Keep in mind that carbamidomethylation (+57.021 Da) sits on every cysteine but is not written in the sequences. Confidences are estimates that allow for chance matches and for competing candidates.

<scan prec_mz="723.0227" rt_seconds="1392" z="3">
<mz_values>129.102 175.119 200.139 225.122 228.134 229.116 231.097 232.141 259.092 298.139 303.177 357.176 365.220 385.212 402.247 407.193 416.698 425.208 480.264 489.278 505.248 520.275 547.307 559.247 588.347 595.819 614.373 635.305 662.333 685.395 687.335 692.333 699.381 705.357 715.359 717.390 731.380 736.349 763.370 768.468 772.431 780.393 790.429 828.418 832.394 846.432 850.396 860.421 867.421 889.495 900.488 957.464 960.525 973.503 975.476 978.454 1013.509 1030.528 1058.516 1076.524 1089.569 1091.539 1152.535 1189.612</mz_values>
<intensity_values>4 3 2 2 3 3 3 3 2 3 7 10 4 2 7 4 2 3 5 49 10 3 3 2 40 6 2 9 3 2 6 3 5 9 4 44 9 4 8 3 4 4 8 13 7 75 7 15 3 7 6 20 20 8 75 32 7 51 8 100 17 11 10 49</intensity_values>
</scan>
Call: YKDIDAGSQLTEEEVSVAGR, 99%
Formula: C91H147N25O36 | Theoretical neutral mass: 2166.0441 Da | Cleavages seen: 16 of 19 | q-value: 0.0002 | Protein: Lysine--tRNA ligase (PPAR00522_LOCUS17326, A0A7S0YMZ5) | Residues: 170-189 | Precursor neutral mass: 2166.046 Da | Order not fixed by the main ion series: Y1-D3, A6-G7
Annotated peaks: y10 1076.524; y9 975.476; y8 846.432; y5 489.278; y11 1189.612; y7 717.390; y6 588.347; b9 978.454; y9-H2O 957.464; y8-H2O 828.418; b10 1091.539; IDAG internal 357.176; b5 635.305; y10-H2O 1058.516; b7 763.370; b8 850.396; y3 303.177; y4 402.247; y7-H2O 699.381; b3 407.193; VAG internal 228.134; b4 520.275; y1 175.119; TE internal 231.097; DI internal 229.116; y2 232.141; b8-H2O++ 416.698; EE internal 259.092

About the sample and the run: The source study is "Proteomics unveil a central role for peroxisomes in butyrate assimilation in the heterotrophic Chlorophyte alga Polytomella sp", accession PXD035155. The sample originates from Polytomella sp. SAG 198.80. Experimental condition: strain: SAG 198.80; material: cells; medium: HBP medium with butyrate (1 gC/L); time: exponential growth phase. Proteins were subjected to digestion with trypsin. Instrument used: Q Exactive HF.